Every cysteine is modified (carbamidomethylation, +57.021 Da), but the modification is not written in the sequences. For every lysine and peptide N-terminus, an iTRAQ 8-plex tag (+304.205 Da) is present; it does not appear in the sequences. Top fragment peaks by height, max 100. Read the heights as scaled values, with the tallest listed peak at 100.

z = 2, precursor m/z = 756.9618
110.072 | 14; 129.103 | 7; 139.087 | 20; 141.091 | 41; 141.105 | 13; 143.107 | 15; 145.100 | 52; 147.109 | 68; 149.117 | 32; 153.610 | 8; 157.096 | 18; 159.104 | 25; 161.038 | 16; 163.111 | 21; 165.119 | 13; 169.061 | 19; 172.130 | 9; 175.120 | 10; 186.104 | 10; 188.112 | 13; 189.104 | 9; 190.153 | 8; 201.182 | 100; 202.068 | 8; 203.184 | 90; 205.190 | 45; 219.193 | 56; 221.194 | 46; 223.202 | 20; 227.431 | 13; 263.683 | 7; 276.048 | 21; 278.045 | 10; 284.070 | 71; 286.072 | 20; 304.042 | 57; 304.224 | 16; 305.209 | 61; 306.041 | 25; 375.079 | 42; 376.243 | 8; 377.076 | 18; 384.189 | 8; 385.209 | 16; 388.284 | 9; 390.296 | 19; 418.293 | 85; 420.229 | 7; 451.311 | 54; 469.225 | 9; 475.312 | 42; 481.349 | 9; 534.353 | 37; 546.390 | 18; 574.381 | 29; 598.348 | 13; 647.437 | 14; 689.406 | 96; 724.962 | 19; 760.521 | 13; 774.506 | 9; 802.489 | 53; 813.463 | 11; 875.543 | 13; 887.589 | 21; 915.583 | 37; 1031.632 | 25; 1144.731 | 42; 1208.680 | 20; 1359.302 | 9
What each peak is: 451.31 [y1]; 598.35 [y2]; 418.29 [b1]; 475.31 [b2]; 574.38 [b3]; 689.41 [b4]; 802.49 [b5]; 534.35 [y2-CH4SO]; 647.44 [y3-CH4SO]; 875.54 [y5-CH4SO]; 1031.63 [y7-CH4SO]; 390.30 [a1]; 546.39 [a3]; 724.96 [precursor-CH4SO 2+]; 305.21 [tag ion]
Peptide call: IGVDLIM[Oxidation]K (firm, 99%)
Mods: oxidation on M7 | Elemental formula: C54[13C]14H121N15[15N]2O18S | Monoisotopic mass: 1511.9207 Da | Share of listed intensity explained: 30% | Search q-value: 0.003 | From protein: Eukaryotic translation initiation factor 3 subunit F (EIF3F, A0A452FEH4) | Protein positions: 259-266 | Protein's organism: Capra hircus

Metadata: The sample was obtained from Capra hircus. The sample was digested using trypsin. Source instrument: Q Exactive HF.